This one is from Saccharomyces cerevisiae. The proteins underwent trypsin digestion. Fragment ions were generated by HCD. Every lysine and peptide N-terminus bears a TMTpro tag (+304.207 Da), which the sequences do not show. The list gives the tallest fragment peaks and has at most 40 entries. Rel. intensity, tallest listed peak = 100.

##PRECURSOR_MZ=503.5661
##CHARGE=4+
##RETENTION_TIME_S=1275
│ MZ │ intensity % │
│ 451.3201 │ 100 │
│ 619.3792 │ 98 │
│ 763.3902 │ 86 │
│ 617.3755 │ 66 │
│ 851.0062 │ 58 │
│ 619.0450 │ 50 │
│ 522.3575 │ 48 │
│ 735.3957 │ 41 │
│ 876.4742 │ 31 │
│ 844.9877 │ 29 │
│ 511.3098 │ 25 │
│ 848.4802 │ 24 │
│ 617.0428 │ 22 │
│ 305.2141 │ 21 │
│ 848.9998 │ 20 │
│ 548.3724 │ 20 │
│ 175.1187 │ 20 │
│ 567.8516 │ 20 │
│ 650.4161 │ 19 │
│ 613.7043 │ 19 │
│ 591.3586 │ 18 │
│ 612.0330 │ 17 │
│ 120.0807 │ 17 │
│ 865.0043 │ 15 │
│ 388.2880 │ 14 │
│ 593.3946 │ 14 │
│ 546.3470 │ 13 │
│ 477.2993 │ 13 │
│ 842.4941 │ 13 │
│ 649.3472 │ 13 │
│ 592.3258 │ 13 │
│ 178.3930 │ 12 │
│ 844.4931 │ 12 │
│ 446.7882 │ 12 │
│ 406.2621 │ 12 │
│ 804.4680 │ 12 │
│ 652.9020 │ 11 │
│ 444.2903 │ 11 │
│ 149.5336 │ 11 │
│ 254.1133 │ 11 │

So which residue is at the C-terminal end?
R, arginine.

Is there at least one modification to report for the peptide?
No, none.

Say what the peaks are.
- y1 +R, 175.1187
- y7++, 546.3470
- y9++ +NV, 652.9020
- b6++, 511.3098
- b7++ +L, 567.8516
- b2-NH3, 591.3586
- b4-NH3, 804.4680
- imm F, 120.0807
- cleaved tag, 305.2141

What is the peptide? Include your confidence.
RFVNVTLVNGKR
ID confidence: 0.99

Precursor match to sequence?
The theoretical m/z is 503.5660, which gives an error of +0.3 ppm.

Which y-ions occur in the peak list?
y1, y7 and y9.

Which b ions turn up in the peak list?
b6 and b7.

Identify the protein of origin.
Small ribosomal subunit protein eS30A (RPS30A, P0CX33), residues 43 to 54.